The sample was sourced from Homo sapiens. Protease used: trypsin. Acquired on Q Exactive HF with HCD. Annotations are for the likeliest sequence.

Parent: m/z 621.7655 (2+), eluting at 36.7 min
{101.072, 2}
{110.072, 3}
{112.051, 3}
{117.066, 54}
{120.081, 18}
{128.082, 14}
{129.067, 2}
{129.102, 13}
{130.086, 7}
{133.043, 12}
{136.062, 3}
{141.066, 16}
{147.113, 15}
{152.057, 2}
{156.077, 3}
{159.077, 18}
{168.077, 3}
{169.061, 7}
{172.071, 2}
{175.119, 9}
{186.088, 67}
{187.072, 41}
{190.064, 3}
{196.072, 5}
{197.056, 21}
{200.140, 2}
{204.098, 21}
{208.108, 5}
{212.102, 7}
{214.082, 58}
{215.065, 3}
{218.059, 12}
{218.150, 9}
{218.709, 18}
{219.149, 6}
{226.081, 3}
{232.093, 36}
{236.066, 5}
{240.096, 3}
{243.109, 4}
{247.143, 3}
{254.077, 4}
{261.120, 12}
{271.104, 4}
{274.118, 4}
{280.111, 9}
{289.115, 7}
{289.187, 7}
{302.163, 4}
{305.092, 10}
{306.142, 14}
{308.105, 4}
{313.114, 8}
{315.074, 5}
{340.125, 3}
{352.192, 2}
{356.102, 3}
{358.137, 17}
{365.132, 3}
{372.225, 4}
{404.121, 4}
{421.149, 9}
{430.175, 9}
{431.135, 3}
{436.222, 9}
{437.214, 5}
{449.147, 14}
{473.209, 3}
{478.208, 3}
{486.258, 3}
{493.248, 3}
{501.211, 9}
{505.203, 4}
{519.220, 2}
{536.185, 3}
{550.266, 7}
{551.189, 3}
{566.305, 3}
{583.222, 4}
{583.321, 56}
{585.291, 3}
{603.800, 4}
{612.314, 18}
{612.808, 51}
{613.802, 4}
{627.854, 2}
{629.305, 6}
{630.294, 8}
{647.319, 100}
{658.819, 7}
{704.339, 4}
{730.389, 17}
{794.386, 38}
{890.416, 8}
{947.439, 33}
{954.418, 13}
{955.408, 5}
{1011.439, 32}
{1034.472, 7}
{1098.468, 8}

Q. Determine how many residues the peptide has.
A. Peptide length = 11 residues.

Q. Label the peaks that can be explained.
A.
117.066	a1
120.081	immonium F
129.102	y1-H2O
130.086	y1-NH3
133.043	immonium C(cam)
147.113	y1
190.064	int. GC(+57.02)-CO
200.140	y2-H2O
204.098	a2
212.102	int. PN
214.082	b2-H2O
218.059	int. GC(+57.02)
218.150	y2
232.093	b2
261.120	a3
271.104	b3-H2O
280.111	int. C(+57.02)F-CO
289.115	b3
289.187	y3
305.092	int. SGC(+57.02)
308.105	int. C(+57.02)F
372.225	y4-CH4SO
421.149	a4
430.175	int. PNM(+15.99)A
431.135	b4-H2O
436.222	y4
449.147	b4
501.211	int. PNM(+15.99)AA
550.266	y5
583.321	y6-CH4SO
630.294	y6-NH3
647.319	y6
730.389	y7-CH4SO
794.386	y7
890.416	y8-CH4SO
947.439	y9-CH4SO
954.418	y8
1011.439	y9
1034.472	y10-CH4SO
1098.468	y10

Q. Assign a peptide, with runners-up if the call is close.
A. (+57.02)-SSGC(+57.02)FPNM(+15.99)AAK
Confidence: highly likely

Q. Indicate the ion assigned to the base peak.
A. m/z 647.319: y6, the last 6 residues (PNMAAK), charge 1+.

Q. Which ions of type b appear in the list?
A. b2, b3 and b4.